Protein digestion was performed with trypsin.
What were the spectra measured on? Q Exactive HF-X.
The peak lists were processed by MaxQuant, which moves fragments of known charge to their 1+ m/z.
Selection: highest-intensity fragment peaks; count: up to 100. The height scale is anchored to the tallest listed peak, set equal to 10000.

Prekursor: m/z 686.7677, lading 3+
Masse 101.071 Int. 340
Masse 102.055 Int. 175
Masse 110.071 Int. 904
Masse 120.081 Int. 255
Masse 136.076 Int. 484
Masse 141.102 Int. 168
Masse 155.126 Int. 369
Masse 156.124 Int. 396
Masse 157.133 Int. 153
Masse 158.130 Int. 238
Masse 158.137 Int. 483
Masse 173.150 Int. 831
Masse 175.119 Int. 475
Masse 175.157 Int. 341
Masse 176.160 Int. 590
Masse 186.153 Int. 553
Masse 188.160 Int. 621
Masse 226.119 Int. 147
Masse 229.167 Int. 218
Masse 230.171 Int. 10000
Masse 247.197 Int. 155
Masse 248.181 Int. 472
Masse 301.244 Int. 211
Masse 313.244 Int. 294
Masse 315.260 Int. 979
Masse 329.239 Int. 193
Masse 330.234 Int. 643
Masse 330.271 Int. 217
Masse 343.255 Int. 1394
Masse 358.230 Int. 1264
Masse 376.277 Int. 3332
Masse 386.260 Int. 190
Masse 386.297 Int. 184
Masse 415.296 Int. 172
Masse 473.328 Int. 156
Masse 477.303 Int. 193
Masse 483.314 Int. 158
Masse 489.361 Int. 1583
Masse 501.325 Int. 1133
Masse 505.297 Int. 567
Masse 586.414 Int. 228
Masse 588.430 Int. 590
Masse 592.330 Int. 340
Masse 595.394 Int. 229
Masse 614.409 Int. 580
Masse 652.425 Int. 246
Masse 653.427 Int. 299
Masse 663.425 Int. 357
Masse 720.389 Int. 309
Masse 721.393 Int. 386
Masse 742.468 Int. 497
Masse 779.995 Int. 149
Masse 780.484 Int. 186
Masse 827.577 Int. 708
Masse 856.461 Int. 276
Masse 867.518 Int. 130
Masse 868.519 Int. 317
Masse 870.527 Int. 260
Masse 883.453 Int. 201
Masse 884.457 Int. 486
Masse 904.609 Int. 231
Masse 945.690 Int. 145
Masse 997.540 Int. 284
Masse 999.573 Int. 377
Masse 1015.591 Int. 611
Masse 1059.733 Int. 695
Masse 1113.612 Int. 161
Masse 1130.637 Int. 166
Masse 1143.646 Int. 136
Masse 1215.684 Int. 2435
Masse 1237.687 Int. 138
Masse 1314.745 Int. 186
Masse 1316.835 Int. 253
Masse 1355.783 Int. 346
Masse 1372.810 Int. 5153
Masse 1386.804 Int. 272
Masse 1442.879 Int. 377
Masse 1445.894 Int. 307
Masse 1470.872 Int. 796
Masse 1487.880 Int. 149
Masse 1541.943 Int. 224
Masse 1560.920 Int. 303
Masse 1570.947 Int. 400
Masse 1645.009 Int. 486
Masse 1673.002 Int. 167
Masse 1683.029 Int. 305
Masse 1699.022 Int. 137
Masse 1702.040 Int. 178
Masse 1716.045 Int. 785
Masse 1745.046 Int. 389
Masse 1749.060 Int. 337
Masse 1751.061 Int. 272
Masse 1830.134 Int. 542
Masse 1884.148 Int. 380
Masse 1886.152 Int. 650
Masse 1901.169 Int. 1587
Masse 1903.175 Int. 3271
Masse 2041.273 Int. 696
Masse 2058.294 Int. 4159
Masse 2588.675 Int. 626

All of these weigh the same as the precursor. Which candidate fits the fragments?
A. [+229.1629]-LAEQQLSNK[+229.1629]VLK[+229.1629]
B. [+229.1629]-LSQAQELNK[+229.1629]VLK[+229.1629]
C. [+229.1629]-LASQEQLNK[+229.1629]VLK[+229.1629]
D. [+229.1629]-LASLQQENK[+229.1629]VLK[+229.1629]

Choice D ([+229.1629]-LASLQQENK[+229.1629]VLK[+229.1629]). Matching b and y ions: 12 for A, 11 for B, 13 for C and 17 for D.

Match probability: 99%
Marked peaks: imm. Q (101.071); imm. E (102.055); intact tag (230.171); a1+ (315.260); b1+ (343.255); y1+ (376.277); a2+ (386.297); a3+ (473.328); b3-H2O+ (483.314); y2+ (489.361); b3+ (501.325); a4+ (586.414); y3+ (588.430); b4+ (614.409); b5+ (742.468); b6+ (870.527); y4+ (945.690); b7+ (999.573); y5+ (1059.733); b8+ (1113.612); y7+ (1316.835); a9+ (1442.879); b9+ (1470.872); y10+ (1645.009); b11+ (1683.029); y11-NH3+ (1699.022); y11+ (1716.045); prec+ (2058.294)